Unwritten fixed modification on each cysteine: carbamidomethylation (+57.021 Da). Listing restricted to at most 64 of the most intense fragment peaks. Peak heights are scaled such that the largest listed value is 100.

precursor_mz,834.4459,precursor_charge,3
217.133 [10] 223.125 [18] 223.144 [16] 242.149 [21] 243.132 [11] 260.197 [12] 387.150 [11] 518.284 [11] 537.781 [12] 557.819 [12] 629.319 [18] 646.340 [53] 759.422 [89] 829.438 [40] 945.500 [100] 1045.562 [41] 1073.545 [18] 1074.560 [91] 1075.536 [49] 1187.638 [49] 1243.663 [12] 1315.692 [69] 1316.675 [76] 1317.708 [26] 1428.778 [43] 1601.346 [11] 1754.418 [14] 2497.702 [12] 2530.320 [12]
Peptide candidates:
1. IGITCRQPFLGALEWIQEEIK (99%)
Modifications: only the fixed ones
Elemental formula: C114H181N29O32S
Calculated monoisotopic mass: 2500.3148 Da
Share of listed intensity explained: 72%
Bond coverage: 11 of 20
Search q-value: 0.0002
Protein match: DNA-directed RNA polymerase subunit Rpo7 (rpoE', A0A060HG43)
Measured neutral mass: 2500.316 Da
Order not fixed by the main ion series: I1-Q7, P8-F9, I20-K21
Fragment annotation: 260.197 y2 | 518.284 y4 | 646.340 y5 | 759.422 y6 | 945.500 y7 | 1074.560 y8 | 537.781 y8++ | 1187.638 y9 | 1315.692 y11 | 1428.778 y12 | 829.438 b7 | 1073.545 b9 | 1243.663 b11 | 629.319 y5-NH3 | 1045.562 a9 | 242.149 IQ internal | 387.150 QEE internal

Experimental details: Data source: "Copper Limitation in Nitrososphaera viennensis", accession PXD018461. Organism of origin: Nitrososphaera viennensis EN76. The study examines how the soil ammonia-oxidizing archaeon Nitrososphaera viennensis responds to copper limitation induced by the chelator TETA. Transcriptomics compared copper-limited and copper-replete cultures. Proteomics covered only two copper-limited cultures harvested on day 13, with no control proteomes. Experimental condition: strain: EN76; material: cells; treatment: copper limitation (TETA chelator); time: 13 days; extract: TRIzol protein extract. Digested with trypsin. The data come from Q Exactive Plus. Note that fragments of known charge are reported as if singly charged.